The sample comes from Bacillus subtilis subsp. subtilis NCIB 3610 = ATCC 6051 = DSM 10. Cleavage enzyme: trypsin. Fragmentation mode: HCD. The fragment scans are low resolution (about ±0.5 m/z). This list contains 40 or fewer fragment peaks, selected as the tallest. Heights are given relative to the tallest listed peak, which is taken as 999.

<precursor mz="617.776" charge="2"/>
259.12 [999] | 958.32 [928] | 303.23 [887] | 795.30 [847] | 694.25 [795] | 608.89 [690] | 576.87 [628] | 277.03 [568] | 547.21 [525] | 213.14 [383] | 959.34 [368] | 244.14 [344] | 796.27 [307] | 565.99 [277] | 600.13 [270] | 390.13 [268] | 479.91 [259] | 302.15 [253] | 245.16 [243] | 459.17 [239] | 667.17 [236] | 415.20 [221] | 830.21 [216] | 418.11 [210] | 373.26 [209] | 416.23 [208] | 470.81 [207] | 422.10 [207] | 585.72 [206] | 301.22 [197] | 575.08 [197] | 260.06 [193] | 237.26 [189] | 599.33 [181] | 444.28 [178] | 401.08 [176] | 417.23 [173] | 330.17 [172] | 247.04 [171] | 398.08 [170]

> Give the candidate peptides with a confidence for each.
EM(+15.99)YTFEDRK
Match probability: 0.99

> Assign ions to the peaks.
958.32 is y7 | 303.23 is y2 | 795.30 is y6 | 694.25 is y5 | 608.89 is prec-H2O^2+ | 277.03 is b2 | 547.21 is y4 | 959.34 is y7 isotope | 796.27 is y6 isotope | 479.91 is y7^2+ | 418.11 is y3 | 470.81 is y7-H2O^2+ | 422.10 is b3-H2O | 401.08 is y3-NH3 | 398.08 is y6^2+

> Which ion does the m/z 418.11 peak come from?
m/z 418.11, ion y3, the last 3 residues (DRK), charge 1+.

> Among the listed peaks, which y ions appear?
y2, y3, y4, y5, y6 and y7.

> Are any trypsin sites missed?
After R8; 1 in total.

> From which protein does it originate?
Histidine--tRNA ligase (hisS, O32039), residues 64 to 72.